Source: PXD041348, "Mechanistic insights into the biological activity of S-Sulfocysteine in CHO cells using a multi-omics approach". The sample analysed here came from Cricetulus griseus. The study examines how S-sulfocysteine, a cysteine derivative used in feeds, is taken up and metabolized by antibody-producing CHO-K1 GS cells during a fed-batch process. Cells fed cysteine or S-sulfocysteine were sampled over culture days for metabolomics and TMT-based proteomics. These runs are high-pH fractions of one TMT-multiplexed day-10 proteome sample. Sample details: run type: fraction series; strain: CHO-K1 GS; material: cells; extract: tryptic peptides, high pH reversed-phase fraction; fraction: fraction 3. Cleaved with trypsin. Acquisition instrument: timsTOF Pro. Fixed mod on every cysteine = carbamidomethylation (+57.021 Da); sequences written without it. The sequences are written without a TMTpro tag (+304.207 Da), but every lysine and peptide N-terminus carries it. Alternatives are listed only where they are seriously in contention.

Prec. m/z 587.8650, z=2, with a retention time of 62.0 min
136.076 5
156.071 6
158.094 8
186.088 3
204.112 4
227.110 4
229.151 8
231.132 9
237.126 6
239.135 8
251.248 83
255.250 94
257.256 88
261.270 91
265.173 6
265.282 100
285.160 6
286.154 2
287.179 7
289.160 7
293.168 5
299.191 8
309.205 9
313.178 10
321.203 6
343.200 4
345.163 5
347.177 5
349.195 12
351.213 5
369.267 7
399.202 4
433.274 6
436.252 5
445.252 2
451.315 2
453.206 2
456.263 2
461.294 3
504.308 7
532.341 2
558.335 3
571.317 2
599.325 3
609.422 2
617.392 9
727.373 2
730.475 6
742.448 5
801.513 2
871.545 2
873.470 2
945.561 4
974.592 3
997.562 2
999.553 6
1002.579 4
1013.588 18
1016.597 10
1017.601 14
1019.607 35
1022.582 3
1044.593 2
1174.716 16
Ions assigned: 445.252 y4, 558.335 y5, 742.448 y7, 433.274 b1, 504.308 b2, 617.392 b3, 730.475 b4, 801.513 b5, 158.094 y1-17, 286.154 y2-17, 1174.716 parent
Proposed peptide: QAILAAQR, strong
Molecular formula: C45[13C]7H92N14[15N]2O14
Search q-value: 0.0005
Source protein: Endothelial differentiation-related factor 1 (Edf1, A0A3L7HDD8)
Position in protein: 26-33
Species: Cricetulus griseus
Order not shown by the fragments: A6-R8